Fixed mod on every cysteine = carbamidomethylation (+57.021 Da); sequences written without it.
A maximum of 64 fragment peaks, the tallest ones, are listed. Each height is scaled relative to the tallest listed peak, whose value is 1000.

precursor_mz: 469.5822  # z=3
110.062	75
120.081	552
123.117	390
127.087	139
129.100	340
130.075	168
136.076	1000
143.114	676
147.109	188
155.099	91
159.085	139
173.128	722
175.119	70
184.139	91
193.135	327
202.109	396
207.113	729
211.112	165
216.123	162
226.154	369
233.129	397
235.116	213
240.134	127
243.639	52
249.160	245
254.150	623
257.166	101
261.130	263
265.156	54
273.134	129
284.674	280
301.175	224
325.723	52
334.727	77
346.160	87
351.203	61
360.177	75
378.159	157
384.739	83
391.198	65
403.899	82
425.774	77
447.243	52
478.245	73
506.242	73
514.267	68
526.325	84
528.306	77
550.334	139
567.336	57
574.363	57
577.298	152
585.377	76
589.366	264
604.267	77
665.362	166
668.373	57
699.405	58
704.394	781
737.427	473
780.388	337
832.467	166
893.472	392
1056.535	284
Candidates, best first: {"(+26)-VQPYLDDFQKK": "85%"}
Mods: an acetaldehyde adduct on the N-terminus
From protein: Apolipoprotein A-I (APOA1, P02647)
Position in protein: 121-131
Protein's organism: Homo sapiens
Residues the ladder does not order: V1-Q2, F8-K11
Fragment ions: y4 = 550.334 | y5 = 665.362 | y6 = 780.388 | y7 = 893.472 | y7^2 = 447.243 | y8 = 1056.535 | y9^2 = 577.298 | b2 = 254.150 | b3 = 351.203 | b4 = 514.267 | a2 = 226.154 | imm F = 120.081 | imm Y = 136.076

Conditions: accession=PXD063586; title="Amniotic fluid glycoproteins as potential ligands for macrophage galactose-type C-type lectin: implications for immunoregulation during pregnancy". In terms of species, the sample is from Homo sapiens. Sample conditions: material: amniotic fluid. Proteins were digested with trypsin. Acquired on Orbitrap Exploris 480.